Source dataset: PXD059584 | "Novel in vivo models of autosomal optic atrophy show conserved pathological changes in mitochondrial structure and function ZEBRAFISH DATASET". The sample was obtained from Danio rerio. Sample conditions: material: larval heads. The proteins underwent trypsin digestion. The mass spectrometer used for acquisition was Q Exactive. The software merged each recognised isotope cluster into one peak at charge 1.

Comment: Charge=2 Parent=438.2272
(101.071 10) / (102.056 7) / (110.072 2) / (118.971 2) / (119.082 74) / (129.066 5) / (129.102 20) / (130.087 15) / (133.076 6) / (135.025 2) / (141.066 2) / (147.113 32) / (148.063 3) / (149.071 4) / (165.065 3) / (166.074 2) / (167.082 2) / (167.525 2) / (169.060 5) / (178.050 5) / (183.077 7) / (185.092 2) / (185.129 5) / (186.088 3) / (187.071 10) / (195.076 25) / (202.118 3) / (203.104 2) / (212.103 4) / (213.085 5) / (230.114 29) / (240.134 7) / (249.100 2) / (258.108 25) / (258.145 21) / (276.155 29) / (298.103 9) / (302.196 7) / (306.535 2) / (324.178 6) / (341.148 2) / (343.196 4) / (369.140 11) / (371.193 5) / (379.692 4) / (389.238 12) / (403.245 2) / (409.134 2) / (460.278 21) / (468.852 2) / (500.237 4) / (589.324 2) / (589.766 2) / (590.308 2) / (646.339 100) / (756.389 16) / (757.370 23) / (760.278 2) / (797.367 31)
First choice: TQGEALEK
Reliability: 99%
Mods: none
Molecular formula: C36H62N10O15
Precursor mass error: +0.3 ppm
Backbone bonds with an ion: 6 of 7
Protein: Malate dehydrogenase (mdh1aa, A0A8M1P861)
Residues: 111-118
Protein's organism: Danio rerio
Measured neutral mass: 874.440 Da
Residues whose order the peaks leave open: T1-Q2
Peak annotations:
y(1)	147.11
y(2)	276.16
y(3)	389.24
y(4)	460.28
y(5)	589.32
y(6)	646.34
b(2)	230.11
y(1)-H2O	129.10
y(1)-NH3	130.09
y(2)-H2O	258.15
y(7)-H2O	756.39
y(7)-NH3	757.37
b(2)-H2O	212.10
b(2)-NH3	213.09
a(2)	202.12
GE-H2O internal	169.06
AL internal	185.13
QG internal	186.09
GE internal	187.07
GEA internal	258.11
GEAL internal	371.19
immonium Q	101.07
immonium E	102.06